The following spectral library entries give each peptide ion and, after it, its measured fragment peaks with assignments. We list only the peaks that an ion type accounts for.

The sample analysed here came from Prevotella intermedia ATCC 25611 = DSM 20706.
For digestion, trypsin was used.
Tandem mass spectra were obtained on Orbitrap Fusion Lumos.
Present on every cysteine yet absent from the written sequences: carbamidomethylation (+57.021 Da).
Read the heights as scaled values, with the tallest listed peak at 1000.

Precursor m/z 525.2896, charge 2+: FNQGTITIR
120.080   1000 (F immonium)
660.403   834 (y6)
788.462   614 (y7)
389.251   344 (y3)
262.118   271 (b2)
502.335   260 (y4)
603.382   214 (y5)
245.092   188 (b2-NH3)
385.729   170 (y7-H2O(2+))
175.119   162 (y1)
771.437   151 (y7-NH3)
101.071   141 (Q immonium)
902.504   117 (y8)
288.203   84 (y2)
234.124   81 (a2)
243.109   77 (int NQ)
770.451   67 (y7-H2O)
885.479   63 (y8-NH3)
642.393   56 (y6-H2O)
373.151   51 (b3-NH3)
390.177   48 (b3)
86.096   44 (L/I immonium)
516.778   37 (precursor-NH3(2+))
84.044   36 (Q-NH3 immonium)
P(correct): 99%